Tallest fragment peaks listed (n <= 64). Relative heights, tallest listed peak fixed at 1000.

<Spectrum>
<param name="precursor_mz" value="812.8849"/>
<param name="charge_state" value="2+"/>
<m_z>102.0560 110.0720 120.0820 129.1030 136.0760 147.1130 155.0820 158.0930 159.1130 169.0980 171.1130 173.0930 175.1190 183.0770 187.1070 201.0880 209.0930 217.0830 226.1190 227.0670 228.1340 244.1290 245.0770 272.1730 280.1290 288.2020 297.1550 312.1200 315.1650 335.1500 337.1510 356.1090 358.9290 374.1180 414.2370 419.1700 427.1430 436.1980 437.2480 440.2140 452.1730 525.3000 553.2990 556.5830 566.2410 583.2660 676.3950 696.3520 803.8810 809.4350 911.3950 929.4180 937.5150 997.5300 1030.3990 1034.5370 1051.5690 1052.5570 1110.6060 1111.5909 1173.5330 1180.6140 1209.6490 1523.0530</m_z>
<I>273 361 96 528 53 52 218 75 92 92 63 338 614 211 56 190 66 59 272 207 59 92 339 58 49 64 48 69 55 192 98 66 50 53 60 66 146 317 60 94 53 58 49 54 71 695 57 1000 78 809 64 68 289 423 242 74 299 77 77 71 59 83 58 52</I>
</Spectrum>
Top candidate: EAEDENKLLFTC(+57.02)R (99%)
PTMs: carbamidomethylation on C12
Mass error: -0.6 ppm
Explained intensity: 60%
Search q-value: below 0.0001
Protein match: DNA-directed RNA polymerase subunit (NCU08553, Q7SBJ7)
Residues: 37-49
Species: Neurospora crassa
Fragment assignments:
- a1+, 102.06
- imm(F), 120.08
- y1-NH3+, 158.09
- a2+, 173.09
- y1+, 175.12
- b2-H2O+, 183.08
- b2+, 201.09
- internal-ED-CO, 217.08
- internal-ED-H2O, 227.07
- internal-ED, 245.08
- b3-H2O+, 312.12
- y2+, 335.15
- internal-EDE-H2O, 356.11
- internal-EDE, 374.12
- y3-NH3+, 419.17
- b4-H2O+, 427.14
- y3+, 436.20
- y4-NH3+, 566.24
- y4+, 583.27
- y5+, 696.35
- p-H2O++, 803.88
- y6+, 809.44
- b8+, 929.42
- y8-NH3+, 1034.54
- y8+, 1051.57
- y9+, 1180.61

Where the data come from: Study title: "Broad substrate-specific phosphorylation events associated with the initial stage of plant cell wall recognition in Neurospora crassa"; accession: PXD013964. In terms of species, the sample is from Neurospora crassa. Recorded for this sample: strain: FGSC 2489; genotype: wild type; medium: Vogel's salts, pre-grown on 2% sucrose; treatment: D-galacturonic acid + L-rhamnose; dose: 1 mM each; time: 2 minute. enzyme=trypsin. The mass spectrometer was Q Exactive.